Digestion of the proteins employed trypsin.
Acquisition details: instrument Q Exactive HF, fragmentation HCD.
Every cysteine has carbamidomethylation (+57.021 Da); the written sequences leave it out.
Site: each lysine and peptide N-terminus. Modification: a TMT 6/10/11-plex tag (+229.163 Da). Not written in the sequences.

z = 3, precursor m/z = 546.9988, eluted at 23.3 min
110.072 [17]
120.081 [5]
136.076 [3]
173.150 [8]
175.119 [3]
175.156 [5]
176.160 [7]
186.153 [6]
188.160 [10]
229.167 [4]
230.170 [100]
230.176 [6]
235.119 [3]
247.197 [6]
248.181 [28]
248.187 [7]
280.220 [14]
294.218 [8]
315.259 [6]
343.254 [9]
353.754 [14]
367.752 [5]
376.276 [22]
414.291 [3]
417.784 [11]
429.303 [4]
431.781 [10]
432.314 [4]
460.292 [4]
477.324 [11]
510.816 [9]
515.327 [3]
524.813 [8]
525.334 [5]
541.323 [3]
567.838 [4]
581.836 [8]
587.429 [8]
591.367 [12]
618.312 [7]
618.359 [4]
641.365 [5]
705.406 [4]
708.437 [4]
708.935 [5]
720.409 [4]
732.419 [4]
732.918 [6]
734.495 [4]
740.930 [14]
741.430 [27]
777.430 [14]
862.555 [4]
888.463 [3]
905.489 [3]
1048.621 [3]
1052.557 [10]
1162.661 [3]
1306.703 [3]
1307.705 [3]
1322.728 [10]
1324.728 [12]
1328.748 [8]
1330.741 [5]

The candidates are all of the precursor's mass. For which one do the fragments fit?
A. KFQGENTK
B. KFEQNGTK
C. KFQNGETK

KFQGENTK, listed as A.

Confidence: 99%
Peak assignments: 120.081 imm. F | 230.170 whole tag | 294.218 b(1)++ | 367.752 b(2)++ | 376.276 y(1) | 431.781 b(3)++ | 460.292 b(4)++ | 477.324 y(2) | 524.813 b(5)++ | 541.323 precursor-NH3+++ | 581.836 b(6)++ | 587.429 b(1) | 591.367 y(3) | 720.409 y(4) | 734.495 b(2) | 777.430 y(5) | 862.555 b(3) | 888.463 y(6)-NH3 | 905.489 y(6) | 1048.621 b(5) | 1052.557 y(7) | 1162.661 b(6)